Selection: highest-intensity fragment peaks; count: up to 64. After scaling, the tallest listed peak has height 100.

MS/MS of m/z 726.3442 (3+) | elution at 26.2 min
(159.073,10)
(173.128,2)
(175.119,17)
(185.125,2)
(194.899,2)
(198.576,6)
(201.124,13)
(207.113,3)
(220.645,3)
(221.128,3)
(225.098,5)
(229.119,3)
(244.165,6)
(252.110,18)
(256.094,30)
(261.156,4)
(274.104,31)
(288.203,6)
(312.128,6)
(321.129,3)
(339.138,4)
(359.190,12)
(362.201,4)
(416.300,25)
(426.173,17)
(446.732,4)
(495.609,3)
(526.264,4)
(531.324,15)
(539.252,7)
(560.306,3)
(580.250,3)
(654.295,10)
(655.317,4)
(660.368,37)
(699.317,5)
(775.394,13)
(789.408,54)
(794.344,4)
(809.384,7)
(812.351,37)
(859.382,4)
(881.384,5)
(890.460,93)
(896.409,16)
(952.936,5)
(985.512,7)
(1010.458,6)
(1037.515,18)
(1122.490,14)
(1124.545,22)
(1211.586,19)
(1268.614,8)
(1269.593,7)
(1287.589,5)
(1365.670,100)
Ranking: {"ASDISSHNPGSSFTEEDKLR": "very strong"}
Chemical formula: C90H141N27O36 | Theoretical neutral mass: 2176.0033 Da | Mass error: +3.4 ppm | Matched intensity: 77% | Backbone bonds with an ion: 13 of 19 | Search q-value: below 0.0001 | Source protein: Transcription initiation factor TFIID subunit 2 (SMACR_04947, A0A8S9A561) | Observed mass: 2176.011 Da
Marked peaks:
(159.073,10) = none
(173.128,2) = internal-IS-CO
(175.119,17) = y1
(185.125,2) = none
(194.899,2) = none
(198.576,6) = none
(201.124,13) = internal-IS
(207.113,3) = none
(220.645,3) = none
(221.128,3) = none
(225.098,5) = internal-SH
(229.119,3) = internal-DI
(244.165,6) = none
(252.110,18) = internal-HN
(256.094,30) = b3-H2O
(261.156,4) = none
(274.104,31) = b3
(288.203,6) = y2
(312.128,6) = internal-SSH
(321.129,3) = none
(339.138,4) = none
(359.190,12) = none
(362.201,4) = none
(416.300,25) = y3
(426.173,17) = internal-SSHN
(446.732,4) = none
(495.609,3) = none
(526.264,4) = none
(531.324,15) = y4
(539.252,7) = none
(560.306,3) = none
(580.250,3) = none
(654.295,10) = none
(655.317,4) = none
(660.368,37) = y5
(699.317,5) = none
(775.394,13) = none
(789.408,54) = y6
(794.344,4) = b8-H2O
(809.384,7) = none
(812.351,37) = b8
(859.382,4) = none
(881.384,5) = none
(890.460,93) = y7
(896.409,16) = none
(952.936,5) = none
(985.512,7) = none
(1010.458,6) = none
(1037.515,18) = y8
(1122.490,14) = b12-H2O
(1124.545,22) = y9
(1211.586,19) = y10
(1268.614,8) = y11
(1269.593,7) = none
(1287.589,5) = none
(1365.670,100) = y12

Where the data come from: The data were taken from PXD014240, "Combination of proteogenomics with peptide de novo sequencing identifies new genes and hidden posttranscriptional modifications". The sample material stems from Sordaria macrospora. The sample: strain: R19027 (wild type); genotype: wild type; genome: PRJNA391581; material: mycelium; time: 7 days; medium: BMM liquid medium; method: trypsin digestion, pH 8. Protease used: trypsin.